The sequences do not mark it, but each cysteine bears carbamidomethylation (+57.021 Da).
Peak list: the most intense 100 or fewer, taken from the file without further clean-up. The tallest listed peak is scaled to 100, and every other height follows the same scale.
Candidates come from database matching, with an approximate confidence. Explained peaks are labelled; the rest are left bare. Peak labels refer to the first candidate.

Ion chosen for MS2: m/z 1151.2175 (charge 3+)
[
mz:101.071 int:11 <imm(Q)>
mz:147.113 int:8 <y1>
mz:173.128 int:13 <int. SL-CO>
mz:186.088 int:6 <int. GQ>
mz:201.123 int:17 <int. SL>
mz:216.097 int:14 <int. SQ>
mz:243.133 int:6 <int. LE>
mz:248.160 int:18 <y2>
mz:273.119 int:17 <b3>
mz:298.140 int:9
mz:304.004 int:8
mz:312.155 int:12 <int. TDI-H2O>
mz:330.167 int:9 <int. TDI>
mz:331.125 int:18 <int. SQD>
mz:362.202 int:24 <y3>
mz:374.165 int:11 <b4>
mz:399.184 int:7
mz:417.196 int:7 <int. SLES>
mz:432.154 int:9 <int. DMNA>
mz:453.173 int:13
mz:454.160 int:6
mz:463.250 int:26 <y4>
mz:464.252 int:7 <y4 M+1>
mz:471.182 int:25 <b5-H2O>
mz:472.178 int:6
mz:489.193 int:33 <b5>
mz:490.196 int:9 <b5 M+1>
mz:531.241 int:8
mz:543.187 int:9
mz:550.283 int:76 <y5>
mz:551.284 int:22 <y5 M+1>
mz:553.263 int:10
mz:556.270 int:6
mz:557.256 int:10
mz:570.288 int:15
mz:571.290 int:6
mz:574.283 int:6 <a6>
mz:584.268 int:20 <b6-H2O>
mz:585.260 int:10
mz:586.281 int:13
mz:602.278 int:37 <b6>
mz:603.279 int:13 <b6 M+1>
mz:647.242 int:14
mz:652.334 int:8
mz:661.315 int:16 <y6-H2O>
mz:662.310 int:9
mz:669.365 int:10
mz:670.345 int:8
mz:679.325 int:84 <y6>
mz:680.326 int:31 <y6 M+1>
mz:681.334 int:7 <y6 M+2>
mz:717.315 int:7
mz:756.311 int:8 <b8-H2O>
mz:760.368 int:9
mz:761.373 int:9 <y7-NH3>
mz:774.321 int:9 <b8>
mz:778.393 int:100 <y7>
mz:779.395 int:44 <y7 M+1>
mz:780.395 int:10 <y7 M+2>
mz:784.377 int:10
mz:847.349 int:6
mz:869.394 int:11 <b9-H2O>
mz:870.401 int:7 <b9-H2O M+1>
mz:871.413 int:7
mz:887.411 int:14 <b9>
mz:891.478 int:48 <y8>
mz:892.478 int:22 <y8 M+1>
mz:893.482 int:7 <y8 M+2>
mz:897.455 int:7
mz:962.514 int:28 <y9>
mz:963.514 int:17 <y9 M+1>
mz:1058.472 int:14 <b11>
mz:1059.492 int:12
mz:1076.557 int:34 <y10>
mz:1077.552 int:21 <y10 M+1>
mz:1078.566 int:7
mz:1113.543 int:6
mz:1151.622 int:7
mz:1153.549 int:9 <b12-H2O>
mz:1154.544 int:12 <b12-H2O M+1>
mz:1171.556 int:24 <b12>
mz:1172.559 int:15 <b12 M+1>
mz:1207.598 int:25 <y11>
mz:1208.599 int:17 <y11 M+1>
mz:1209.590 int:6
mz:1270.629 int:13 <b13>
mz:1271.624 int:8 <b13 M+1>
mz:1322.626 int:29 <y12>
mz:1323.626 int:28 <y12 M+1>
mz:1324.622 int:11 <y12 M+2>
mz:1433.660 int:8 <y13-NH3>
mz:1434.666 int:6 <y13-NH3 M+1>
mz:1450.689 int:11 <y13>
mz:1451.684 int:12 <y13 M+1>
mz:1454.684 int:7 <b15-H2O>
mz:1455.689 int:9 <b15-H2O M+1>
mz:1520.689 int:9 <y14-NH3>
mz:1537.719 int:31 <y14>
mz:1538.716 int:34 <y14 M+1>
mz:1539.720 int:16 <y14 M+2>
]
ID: SGQTDIN[+0.9840]GLGNIVDSLESLSQDMNAIVESTNTK [confident, 98%]
PTMs: deamidation on N7
Monoisotopic mass: 3450.6308 Da
Matched intensity: 83%
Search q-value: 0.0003
From protein: Methyl-accepting chemotaxis protein (HCBAA847_1288, A0AAI8MNK5)
Location: 112-144
Measured neutral mass: 3450.631 Da
Residues whose order the peaks leave open: S1-Q3, N7-G8, G10-N11, D14-L19

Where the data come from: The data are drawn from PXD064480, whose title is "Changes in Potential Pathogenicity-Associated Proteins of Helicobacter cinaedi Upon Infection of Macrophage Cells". The analysed material came from Helicobacter cinaedi CCUG 18818 = ATCC BAA-847. Sample details: strain: ATCC BAA-847. Digestion was done with trypsin. The measurements were made on Q Exactive HF.